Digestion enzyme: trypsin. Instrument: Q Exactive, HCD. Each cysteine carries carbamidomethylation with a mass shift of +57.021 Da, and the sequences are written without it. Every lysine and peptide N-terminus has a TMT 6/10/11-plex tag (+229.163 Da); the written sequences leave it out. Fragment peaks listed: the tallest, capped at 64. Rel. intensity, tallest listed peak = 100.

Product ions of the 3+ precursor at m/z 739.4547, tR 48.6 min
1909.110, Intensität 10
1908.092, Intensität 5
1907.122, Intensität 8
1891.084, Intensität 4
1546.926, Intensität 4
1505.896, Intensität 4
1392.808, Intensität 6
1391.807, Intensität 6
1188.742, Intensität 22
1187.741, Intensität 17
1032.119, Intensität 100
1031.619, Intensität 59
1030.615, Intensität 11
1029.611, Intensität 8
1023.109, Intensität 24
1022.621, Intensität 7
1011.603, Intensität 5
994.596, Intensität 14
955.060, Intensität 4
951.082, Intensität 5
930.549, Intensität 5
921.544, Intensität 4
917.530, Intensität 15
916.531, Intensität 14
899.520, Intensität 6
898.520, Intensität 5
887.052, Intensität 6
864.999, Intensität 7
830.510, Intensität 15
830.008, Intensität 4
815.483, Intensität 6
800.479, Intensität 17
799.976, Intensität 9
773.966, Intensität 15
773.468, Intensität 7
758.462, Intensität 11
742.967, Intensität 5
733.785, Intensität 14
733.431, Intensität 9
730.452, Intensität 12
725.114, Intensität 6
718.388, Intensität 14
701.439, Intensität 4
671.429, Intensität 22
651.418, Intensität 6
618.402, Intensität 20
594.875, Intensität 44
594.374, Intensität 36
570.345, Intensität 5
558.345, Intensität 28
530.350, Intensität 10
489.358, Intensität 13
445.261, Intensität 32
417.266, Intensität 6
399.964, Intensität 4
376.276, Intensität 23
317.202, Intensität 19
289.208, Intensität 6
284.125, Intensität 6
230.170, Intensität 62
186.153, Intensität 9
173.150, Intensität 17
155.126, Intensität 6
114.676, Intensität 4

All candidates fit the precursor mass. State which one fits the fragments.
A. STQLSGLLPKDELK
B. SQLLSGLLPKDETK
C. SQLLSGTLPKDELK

The answer is SQLLSGTLPKDELK, option C. Matched b and y ions per candidate: 10 for A, 10 for B and 18 for C.

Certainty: confident, 99%
Peak annotations: 230.170 (intact tag), 594.875 (y6 2+ M+1), 594.374 (y6 2+), 445.261 (b2), 558.345 (b3), 376.276 (y1), 1188.742 (y6 M+1), 671.429 (b4), 618.402 (y3), 317.202 (b1), 800.479 (b11 2+ M+1), 1187.741 (y6), 917.530 (b7 M+1), 916.531 (b7), 733.785 (precursor-NH3 3+), 489.358 (y2), 758.462 (b5), 1030.615 (b8 M+1), 530.350 (a3), 799.976 (b11 2+), 733.431 (y4), 1029.611 (b8), 773.468 (y10 2+), 815.483 (b6), 417.266 (a2), 289.208 (a1), 899.520 (b7-H2O M+1), 570.345 (internal-PKD), 898.520 (b7-H2O), 1011.603 (b8-H2O), 830.008 (y11 2+), 701.439 (y8 2+)